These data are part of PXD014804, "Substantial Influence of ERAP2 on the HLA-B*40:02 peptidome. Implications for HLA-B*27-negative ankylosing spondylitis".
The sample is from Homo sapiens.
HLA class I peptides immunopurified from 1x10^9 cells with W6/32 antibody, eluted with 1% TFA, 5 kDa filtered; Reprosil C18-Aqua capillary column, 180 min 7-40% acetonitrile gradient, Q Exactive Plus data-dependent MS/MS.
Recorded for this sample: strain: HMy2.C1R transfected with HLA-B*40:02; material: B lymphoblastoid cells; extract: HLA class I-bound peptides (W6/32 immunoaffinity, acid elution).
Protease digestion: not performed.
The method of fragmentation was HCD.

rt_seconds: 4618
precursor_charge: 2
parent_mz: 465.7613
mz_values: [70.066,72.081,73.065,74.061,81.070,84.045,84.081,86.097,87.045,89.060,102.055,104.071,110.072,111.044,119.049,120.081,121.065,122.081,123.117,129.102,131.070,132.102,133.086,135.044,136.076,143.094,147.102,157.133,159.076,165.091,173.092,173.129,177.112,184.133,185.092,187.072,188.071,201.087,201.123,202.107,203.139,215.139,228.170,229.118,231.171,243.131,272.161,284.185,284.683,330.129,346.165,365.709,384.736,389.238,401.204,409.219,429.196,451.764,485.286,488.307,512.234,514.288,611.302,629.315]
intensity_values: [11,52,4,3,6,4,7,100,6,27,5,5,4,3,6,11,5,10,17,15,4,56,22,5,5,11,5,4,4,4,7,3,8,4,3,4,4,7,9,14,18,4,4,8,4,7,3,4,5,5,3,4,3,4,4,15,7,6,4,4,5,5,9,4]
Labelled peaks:
132.102	y(1) +L
203.139	y(2) +A
201.087	b(2) +AE
330.129	b(3) +E
429.196	b(4) +V
629.315	b(6) +VT
611.302	b(6)-H2O
173.092	a(2)
401.204	a(4)
173.129	internal VT-CO
201.123	internal VT
229.118	internal EV
272.161	internal TVA
72.081	Imm-V
74.061	Imm-T
84.045	Imm-E-H2O
86.097	Imm-L/I
102.055	Imm-E
Top hit: AEEVVTVAL
Match confidence: toss-up, 50%
Other candidates: LSALEDVAL, toss-up, 50%
Neutral mass: 929.508 Da